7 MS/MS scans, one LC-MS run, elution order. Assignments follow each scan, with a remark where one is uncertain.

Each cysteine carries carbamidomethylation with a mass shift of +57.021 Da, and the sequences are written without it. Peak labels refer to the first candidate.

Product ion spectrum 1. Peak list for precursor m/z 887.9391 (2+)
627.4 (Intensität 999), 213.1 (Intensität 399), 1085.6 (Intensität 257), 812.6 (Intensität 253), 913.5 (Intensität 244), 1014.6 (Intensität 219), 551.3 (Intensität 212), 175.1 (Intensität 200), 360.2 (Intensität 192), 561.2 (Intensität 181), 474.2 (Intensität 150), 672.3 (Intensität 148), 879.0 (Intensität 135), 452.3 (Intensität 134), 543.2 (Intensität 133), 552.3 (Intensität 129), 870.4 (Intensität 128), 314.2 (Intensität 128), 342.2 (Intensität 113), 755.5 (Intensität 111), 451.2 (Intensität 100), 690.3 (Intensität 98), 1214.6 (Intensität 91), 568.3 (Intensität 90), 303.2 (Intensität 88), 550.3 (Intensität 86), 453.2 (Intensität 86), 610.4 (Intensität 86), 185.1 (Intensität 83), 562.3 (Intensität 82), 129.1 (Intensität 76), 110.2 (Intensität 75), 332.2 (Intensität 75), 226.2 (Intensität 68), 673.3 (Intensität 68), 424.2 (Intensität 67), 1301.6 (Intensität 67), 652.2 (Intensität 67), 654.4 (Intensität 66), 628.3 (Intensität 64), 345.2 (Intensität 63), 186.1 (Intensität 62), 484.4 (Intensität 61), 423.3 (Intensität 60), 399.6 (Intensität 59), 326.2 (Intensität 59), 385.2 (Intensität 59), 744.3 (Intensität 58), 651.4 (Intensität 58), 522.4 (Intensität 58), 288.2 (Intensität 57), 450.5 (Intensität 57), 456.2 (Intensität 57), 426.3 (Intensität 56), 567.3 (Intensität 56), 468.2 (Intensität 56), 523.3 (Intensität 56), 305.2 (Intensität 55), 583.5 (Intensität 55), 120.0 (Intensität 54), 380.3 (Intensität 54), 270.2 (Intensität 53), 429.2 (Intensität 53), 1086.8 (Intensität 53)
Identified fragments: y1 at 175.1, y2 at 303.2, y5 at 627.4, y6 at 755.5, y7 at 812.6, y8 at 913.5, y9 at 1014.6, y10 at 1085.6, y11 at 1214.6, y12 at 1301.6, y12++ at 651.4, b2 at 213.1, b3 at 360.2, b4 at 474.2, b5 at 561.2, b6 at 690.3, y5-NH3 at 610.4, b3-H2O at 342.2, b4-H2O at 456.2, b5-H2O at 543.2, b6-H2O at 672.3, b7-NH3 at 744.3, a2 at 185.1, a3 at 332.2, parent-H2O++ at 879.0, Imm-F at 120.0, b5 iso1 at 562.3, y5 iso1 at 628.3, y10 iso1 at 1086.8
Call: [Delta:H(2)C(2)]-EGFNSEATTGKPNLQR - 0.85
Modified residues: an acetaldehyde adduct on the N-terminus; Explained intensity: 64%; Bond coverage: 12 of 15

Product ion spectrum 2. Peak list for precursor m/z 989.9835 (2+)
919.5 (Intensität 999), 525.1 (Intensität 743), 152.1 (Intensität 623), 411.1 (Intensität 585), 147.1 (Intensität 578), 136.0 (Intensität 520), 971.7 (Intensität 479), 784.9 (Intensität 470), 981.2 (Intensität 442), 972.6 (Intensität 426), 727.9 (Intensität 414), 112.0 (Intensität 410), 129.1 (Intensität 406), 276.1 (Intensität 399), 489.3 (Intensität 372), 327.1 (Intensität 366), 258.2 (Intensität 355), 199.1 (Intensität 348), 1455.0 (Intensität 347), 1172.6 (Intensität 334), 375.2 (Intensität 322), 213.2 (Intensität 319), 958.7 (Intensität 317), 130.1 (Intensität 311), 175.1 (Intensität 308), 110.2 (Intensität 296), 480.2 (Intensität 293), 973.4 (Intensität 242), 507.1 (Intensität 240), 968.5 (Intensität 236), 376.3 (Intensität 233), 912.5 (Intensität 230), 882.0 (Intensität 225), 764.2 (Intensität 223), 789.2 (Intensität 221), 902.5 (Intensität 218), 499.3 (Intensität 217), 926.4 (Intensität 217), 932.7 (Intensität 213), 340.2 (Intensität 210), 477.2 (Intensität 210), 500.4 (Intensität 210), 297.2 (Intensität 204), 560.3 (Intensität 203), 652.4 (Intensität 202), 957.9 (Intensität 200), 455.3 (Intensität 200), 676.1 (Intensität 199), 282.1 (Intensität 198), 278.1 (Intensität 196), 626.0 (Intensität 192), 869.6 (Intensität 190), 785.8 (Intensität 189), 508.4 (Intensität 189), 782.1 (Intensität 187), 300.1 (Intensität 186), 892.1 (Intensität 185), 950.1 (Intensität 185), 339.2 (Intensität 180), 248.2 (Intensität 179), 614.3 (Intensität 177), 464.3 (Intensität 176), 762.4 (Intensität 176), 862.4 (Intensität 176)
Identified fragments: y1 at 147.1, y2 at 276.1, y3 at 375.2, y4 at 489.3, y5 at 652.4, y7 at 862.4, y10 at 1172.6, y13++ at 727.9, y14++ at 784.9, y17++ at 919.5, b2 at 199.1, b4 at 411.1, b5 at 525.1, y1-H2O at 129.1, y16-H2O++ at 882.0, b3-H2O at 278.1, b5-H2O at 507.1, b7-NH3 at 676.1, b8-H2O at 789.2, parent-H2O++ at 981.2, Imm-Y at 136.0
Call: [Delta:H(2)C(2)]-DGPDNPANGPRPLYNVEK - 0.85
Modified residues: an acetaldehyde adduct on the N-terminus; Explained intensity: 43%; Bond coverage: 11 of 17

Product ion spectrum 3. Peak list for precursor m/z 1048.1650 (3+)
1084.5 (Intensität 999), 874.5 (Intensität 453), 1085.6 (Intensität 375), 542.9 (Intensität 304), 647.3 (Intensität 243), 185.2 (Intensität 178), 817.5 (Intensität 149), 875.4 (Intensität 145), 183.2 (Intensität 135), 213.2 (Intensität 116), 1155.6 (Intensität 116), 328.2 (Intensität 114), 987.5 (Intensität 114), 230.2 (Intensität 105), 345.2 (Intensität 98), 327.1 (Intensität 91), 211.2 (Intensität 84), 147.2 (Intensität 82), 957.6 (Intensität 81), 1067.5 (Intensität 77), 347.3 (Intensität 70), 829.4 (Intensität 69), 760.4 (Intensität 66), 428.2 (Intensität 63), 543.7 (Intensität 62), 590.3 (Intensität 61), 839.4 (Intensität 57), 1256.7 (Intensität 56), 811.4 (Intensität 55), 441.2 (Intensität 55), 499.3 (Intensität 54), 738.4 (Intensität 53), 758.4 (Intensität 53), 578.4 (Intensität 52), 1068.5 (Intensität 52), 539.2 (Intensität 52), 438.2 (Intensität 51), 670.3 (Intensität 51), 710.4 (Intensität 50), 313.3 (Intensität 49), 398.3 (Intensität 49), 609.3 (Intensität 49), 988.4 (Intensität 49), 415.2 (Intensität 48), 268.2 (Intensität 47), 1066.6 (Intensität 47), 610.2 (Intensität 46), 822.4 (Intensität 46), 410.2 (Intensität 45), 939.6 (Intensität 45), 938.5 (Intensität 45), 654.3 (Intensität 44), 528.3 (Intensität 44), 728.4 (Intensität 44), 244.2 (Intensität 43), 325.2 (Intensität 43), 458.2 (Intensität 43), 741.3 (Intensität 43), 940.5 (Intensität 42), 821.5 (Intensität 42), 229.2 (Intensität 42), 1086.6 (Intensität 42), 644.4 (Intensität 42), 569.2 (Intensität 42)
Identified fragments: y1 at 147.2, y3 at 347.3, y5 at 590.3, y6 at 647.3, y7 at 760.4, y8 at 817.5, y9 at 874.5, y10 at 987.5, y11 at 1084.5, y11++ at 542.9, y12 at 1155.6, y12++ at 578.4, y13 at 1256.7, b2 at 213.2, b3 at 328.2, b6 at 644.4, b7 at 758.4, b8 at 829.4, b9 at 957.6, b15++ at 822.4, y2-NH3 at 229.2, y4-H2O at 458.2, y11-H2O at 1066.6, b8-H2O at 811.4, a2 at 185.2, y9 iso1 at 875.4, y10 iso1 at 988.4
Call: IVDSNN[Deamidated]NAQQNNTQTQDTAPLGGLGNETVK - 0.40 / IVDSN[Deamidated]NNAQQNNTQTQDTAPLGGLGNETVK - 0.40 / IVDSNNN[Deamidated]AQQNNTQTQDTAPLGGLGNETVK - 0.15

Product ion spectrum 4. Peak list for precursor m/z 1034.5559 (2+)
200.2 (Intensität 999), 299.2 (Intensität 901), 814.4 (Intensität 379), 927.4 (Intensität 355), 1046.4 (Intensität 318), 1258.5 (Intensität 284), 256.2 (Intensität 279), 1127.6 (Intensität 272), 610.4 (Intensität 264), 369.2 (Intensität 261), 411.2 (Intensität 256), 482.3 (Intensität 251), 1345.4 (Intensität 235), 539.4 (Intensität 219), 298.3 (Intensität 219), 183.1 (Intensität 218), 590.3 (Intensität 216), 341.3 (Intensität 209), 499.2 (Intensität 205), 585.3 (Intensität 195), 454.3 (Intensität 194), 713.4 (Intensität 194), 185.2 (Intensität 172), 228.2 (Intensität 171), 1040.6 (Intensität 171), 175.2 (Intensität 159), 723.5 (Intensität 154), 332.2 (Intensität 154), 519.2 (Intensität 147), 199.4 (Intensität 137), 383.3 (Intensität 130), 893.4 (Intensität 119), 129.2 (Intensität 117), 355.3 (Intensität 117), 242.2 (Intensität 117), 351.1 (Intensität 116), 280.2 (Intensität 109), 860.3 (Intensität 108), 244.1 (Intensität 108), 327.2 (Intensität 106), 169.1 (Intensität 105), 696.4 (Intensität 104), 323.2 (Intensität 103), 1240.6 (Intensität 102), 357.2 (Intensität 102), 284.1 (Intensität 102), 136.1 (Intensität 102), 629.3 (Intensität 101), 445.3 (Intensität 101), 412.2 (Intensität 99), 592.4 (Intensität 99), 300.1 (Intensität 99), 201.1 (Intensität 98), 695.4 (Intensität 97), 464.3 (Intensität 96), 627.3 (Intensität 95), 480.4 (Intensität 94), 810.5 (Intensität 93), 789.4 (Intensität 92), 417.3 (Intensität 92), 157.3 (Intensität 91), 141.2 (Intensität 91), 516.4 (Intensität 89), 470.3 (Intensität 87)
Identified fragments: y2 at 244.1, y3 at 357.2, y5 at 585.3, y6 at 713.4, y7 at 814.4, y8 at 927.4, y9 at 1040.6, y10 at 1127.6, y11 at 1240.6, b2 at 200.2, b3 at 299.2, b4 at 412.2, b6 at 627.3, y6-H2O at 695.4, b2-NH3 at 183.1, b6-NH3 at 610.4, b8-H2O at 810.5
Call: AQVINTNSLSLLTQNNLN[Ammonia-loss]K - 0.65

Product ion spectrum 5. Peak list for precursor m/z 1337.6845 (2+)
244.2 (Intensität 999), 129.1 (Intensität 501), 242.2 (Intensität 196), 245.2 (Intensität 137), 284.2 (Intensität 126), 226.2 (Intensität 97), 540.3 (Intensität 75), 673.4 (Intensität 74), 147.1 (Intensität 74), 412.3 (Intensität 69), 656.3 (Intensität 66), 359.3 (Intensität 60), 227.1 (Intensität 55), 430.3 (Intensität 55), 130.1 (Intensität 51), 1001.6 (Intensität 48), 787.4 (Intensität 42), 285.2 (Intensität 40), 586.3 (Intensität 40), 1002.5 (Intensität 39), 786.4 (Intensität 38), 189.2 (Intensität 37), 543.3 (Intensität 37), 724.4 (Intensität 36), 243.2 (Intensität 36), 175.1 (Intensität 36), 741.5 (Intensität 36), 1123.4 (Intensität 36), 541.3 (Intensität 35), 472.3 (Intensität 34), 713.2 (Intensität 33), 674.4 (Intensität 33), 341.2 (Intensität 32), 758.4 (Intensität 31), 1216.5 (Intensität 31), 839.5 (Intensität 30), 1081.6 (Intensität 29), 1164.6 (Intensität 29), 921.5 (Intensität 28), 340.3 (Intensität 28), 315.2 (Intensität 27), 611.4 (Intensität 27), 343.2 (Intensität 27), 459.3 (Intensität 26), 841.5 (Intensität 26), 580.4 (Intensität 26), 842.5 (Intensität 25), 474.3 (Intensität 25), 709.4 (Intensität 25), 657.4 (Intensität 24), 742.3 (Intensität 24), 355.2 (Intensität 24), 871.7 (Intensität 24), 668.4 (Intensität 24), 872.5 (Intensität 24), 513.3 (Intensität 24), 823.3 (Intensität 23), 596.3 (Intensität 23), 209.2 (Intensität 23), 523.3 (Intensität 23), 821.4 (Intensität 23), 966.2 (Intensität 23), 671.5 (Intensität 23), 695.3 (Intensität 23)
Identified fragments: y1 at 147.1, y2 at 244.2, y3 at 359.3, y4 at 472.3, y5 at 586.3, y6 at 673.4, y7 at 786.4, y9 at 1001.6, y10 at 1164.6, b2 at 189.2, b4 at 430.3, b8 at 841.5, y1-H2O at 129.1, y2-H2O at 226.2, y3-H2O at 341.2, b3-H2O at 284.2, b4-H2O at 412.3, y6 iso1 at 674.4, y9 iso1 at 1002.5
Call: STLKPEGQQALDQ[Deamidated]LYSQLSNLDPK - 0.35 / STLKPEGQQ[Deamidated]ALDQLYSQLSNLDPK - 0.25 / STLKPEGQQALDQLYSQLSNLDPK picked at isotope +1 - 0.15 / STLKPEGQ[Deamidated]QALDQLYSQLSNLDPK - 0.10

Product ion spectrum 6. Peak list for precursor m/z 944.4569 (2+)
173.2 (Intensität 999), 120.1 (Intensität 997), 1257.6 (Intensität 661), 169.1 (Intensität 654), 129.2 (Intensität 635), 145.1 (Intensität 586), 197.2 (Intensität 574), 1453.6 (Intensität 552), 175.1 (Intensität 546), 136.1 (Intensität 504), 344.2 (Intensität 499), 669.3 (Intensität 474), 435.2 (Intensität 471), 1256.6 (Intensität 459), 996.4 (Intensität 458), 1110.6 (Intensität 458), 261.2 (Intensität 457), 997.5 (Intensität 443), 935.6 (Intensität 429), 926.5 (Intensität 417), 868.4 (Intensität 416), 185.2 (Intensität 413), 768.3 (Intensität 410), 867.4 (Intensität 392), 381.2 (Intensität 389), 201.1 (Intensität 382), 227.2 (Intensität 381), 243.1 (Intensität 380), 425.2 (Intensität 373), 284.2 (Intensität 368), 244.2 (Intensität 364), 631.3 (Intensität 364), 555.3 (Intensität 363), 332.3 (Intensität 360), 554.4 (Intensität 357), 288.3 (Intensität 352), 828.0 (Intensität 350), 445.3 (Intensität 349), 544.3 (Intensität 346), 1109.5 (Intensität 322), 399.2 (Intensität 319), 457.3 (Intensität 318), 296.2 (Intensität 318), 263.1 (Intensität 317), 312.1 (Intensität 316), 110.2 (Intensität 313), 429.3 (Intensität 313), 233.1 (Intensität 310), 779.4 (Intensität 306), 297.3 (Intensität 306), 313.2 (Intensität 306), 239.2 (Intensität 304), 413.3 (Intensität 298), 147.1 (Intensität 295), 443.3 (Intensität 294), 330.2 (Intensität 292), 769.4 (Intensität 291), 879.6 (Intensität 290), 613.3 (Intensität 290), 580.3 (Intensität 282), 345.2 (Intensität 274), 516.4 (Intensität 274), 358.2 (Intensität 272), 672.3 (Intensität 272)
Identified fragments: y1 at 175.1, y3 at 425.2, y4 at 554.4, y5 at 669.3, y6 at 768.3, y7 at 867.4, y8 at 996.4, y9 at 1109.5, y9++ at 555.3, y10 at 1256.6, b2 at 173.2, b4 at 435.2, b6 at 631.3, b6-H2O at 613.3, a2 at 145.1, Imm-F at 120.1, Imm-Y at 136.1
Call: TAFDPVFLEVVDESYR picked at isotope +1 - 0.35

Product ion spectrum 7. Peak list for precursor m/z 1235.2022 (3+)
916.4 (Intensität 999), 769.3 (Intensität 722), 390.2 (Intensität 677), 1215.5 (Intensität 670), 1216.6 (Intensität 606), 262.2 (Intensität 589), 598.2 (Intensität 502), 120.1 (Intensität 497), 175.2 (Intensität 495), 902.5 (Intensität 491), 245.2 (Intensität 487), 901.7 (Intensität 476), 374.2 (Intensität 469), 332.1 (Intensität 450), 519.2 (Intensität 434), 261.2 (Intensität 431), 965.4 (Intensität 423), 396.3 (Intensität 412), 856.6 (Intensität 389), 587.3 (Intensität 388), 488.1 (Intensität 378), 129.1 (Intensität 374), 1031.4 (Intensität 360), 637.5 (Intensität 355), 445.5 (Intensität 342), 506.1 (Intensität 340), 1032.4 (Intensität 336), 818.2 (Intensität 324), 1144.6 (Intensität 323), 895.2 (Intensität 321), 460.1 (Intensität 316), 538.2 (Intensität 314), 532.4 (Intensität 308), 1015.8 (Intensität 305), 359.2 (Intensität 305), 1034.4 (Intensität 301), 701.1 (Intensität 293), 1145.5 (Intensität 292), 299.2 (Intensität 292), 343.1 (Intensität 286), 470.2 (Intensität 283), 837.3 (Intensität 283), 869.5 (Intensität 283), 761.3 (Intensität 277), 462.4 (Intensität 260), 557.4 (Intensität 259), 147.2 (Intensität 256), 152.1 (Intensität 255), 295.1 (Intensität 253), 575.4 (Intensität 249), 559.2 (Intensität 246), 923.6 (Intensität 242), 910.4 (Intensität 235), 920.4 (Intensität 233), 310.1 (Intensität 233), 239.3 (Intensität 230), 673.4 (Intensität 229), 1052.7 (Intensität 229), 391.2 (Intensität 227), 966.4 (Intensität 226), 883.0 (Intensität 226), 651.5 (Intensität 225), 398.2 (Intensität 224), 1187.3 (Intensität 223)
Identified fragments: y1 at 175.2, y2 at 262.2, y3 at 390.2, y4 at 519.2, y6 at 769.3, y7 at 916.4, y8 at 1031.4, y9 at 1144.6, b2 at 295.1, b5 at 598.2, b6 at 761.3, b7 at 818.2, b8 at 965.4, b13++ at 701.1, b16++ at 895.2, b9-H2O at 1034.4, a1 at 152.1, b10 or y10 at 1215.5, Imm-F at 120.1, y3 iso1 at 391.2, b8 iso1 at 966.4, y9 iso1 at 1145.5
Call: [Acetyl]-HDTSDYGFSYGAGLQFNPM[Oxidation]ENVALDFSYEQSR - 0.85
Modified residues: acetylation on the N-terminus and oxidation on M19; Explained intensity: 41%; Bond coverage: 15 of 31

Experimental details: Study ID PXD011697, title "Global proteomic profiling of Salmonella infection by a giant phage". The sample under study is from Salmonella phage SPN3US. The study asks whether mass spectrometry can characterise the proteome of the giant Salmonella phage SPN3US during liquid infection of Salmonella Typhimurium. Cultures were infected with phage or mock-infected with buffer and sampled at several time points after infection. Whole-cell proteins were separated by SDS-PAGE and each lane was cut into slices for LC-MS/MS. The sample: material: cells; medium: M9CA medium with glucose. Peptides were produced with trypsin as the protease. Mass spectrometer: Orbitrap Fusion Lumos. Expect fragment mass errors of up to 0.5 m/z.